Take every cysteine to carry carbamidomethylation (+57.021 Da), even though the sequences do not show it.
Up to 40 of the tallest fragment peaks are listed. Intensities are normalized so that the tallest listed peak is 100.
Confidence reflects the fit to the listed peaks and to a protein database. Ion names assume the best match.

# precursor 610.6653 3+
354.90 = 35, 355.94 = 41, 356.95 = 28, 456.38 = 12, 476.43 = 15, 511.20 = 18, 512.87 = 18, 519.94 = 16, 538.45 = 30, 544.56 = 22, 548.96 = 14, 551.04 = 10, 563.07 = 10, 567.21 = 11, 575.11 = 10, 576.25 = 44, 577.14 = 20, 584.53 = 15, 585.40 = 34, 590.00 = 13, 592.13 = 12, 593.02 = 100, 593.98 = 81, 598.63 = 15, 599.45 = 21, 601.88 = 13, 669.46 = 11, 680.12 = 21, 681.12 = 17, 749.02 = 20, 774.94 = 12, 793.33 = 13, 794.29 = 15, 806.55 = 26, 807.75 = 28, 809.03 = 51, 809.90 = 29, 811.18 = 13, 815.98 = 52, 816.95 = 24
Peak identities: no assignments
Peptide: none found

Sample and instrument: Digestion protease: trypsin. Which fragmentation method? CID. Expect fragment mass errors of up to 0.5 m/z.